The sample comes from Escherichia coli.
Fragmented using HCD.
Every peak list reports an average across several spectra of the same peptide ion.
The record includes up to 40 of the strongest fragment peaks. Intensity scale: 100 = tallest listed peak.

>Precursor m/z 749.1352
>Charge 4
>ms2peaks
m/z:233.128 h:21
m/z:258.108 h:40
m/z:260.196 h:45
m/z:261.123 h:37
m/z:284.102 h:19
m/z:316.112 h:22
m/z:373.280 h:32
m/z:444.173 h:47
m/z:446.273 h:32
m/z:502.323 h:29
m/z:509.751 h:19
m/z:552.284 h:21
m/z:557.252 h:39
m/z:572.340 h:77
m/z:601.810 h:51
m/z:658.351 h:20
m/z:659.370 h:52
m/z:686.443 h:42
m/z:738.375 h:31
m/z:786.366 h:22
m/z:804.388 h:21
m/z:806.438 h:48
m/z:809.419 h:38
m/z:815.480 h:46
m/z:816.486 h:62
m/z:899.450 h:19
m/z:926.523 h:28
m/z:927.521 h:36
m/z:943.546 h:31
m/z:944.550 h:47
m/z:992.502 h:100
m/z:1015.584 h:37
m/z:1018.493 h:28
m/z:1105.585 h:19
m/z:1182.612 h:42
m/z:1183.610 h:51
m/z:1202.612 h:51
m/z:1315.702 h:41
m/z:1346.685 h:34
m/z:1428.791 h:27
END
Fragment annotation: 572.340 is y5; 659.370 is y6 +S; 806.438 is y7 +F; 992.502 is y9 +GE; 1105.585 is y10 +L; 1018.493 is b9; 509.751 is b9++; 1202.612 is b11 +LA; 601.810 is b11++; 1315.702 is b12 +I; 658.351 is b12++; 1428.791 is b13 +L
Candidates:
1. VGIADRYQDLAILWNC[+57.0215]LGEFSPSLQK, 90%
Molecular formula: C135H209N35O40S | Theoretical neutral mass: 2992.5117 Da